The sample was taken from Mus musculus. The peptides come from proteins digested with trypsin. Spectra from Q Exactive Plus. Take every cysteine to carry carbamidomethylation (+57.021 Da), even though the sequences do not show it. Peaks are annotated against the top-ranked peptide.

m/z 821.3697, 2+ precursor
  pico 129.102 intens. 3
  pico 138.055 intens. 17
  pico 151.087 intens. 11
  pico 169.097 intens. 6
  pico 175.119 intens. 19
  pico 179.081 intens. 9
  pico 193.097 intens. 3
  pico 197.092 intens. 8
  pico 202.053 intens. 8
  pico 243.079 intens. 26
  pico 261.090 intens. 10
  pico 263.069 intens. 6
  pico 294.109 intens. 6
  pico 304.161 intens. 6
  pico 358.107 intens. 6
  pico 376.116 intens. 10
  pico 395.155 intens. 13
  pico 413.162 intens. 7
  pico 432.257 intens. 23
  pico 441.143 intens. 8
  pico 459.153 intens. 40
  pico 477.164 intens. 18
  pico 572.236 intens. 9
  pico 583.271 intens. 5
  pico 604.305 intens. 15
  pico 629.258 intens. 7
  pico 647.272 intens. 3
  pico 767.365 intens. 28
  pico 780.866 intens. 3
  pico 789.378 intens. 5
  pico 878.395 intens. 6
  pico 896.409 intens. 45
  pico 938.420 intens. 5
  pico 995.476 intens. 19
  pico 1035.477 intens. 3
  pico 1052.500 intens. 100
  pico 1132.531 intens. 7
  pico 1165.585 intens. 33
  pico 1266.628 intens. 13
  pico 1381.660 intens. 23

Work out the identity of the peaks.
175.119: y1
304.161: y2
432.257: y3
604.305: y5
767.365: y6
896.409: y7
995.476: y8
1052.500: y9
1165.585: y10
1266.628: y11
1381.660: y12
261.090: b2
376.116: b3
477.164: b4
647.272: b6
878.395: y7-H2O
1035.477: y9-NH3
197.092: b2-CH4SO
243.079: b2-H2O
358.107: b3-H2O
459.153: b4-H2O
572.236: b5-H2O
583.271: b6-CH4SO
629.258: b6-H2O
789.378: p-CH4SO++
263.069: internal M(+15.99)D

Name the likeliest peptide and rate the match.
(+42.01)-AM(+15.99)DTLGVEYGDKER
Certainty: 90%

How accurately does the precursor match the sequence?
Calc. m/z 821.3749, error -6.3 ppm.

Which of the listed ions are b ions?
b2, b3, b4 and b6.

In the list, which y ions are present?
y1, y2, y3, y5, y6, y7, y8, y9, y10, y11 and y12.